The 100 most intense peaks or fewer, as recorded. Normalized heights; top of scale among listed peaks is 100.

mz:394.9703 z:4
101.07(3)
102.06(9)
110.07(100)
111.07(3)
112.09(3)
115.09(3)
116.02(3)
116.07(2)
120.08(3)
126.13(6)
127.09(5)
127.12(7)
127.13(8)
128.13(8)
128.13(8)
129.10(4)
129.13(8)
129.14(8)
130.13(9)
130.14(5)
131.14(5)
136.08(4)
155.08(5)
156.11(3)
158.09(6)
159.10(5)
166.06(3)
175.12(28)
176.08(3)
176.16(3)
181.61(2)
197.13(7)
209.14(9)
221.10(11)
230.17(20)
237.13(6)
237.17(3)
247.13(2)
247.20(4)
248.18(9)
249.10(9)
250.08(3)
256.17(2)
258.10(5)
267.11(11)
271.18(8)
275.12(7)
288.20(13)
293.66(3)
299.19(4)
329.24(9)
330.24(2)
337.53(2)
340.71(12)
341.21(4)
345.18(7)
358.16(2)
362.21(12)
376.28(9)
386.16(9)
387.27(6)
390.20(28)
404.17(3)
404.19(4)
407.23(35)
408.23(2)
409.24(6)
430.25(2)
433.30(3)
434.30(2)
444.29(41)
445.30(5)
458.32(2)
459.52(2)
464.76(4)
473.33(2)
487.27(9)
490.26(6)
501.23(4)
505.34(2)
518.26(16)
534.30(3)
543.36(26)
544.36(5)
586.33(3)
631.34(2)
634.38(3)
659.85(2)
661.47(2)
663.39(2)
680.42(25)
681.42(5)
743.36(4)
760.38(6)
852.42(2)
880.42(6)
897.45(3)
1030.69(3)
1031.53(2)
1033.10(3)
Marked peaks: 101.07: imm. Q, 102.06: imm. E, 110.07: imm. H, 111.07: imm. H 13C, 112.09: imm. R-NH3, 126.13: reporter ion, 127.12: reporter ion, 127.13: reporter ion, 128.13: reporter ion, 128.13: reporter ion, 129.13: reporter ion, 129.14: reporter ion, 130.13: reporter ion, 130.14: reporter ion, 131.14: reporter ion, 158.09: y1-NH3, 175.12: y1, 209.14: int HV-CO, 230.17: intact tag, 237.13: int HV, 247.13: int HH-CO, 249.10: int EH-H2O, 256.17: int VGV, 267.11: int EH, 271.18: y2-NH3, 275.12: int HH, 288.20: y2, 340.71: y6^2, 341.21: y6^2 13C, 362.21: a1, 386.16: int EHH-H2O, 387.27: y3, 390.20: b1, 404.17: int EHH, 409.24: y7^2, 444.29: y4, 445.30: y4 13C, 464.76: y8-H2O^2, 490.26: a2, 501.23: b2-NH3, 518.26: b2, 543.36: y5, 544.36: y5 13C, 631.34: b3, 663.39: y6-NH3, 680.42: y6, 681.42: y6 13C, 743.36: b4-NH3, 760.38: b4, 880.42: b5-NH3, 897.45: b5
First choice: (tmt)-C(cam)QLEHHVGVLR
Assignment confidence: 99%
Modified residues: a TMT 6/10/11-plex tag on the N-terminus and carbamidomethylation on C1 | Theoretical neutral mass: 1575.8507 Da | Share of listed intensity explained: 72% | Cleavages seen: 10 of 10 | Source protein: Nesprin-2 (Syne2, Q6ZWQ0) | Taxon: Mus musculus

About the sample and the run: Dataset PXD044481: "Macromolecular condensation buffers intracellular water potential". The sample comes from Mus musculus. Sample details: material: primary lung fibroblasts; tmt channels: control, hypoosmotic, hyperosmotic, low temperature, high temperature (duplicates) mixed in one run. Enzyme used for proteolysis: trypsin. The peptide ions were fragmented by HCD; the mass spectrometer was Q Exactive.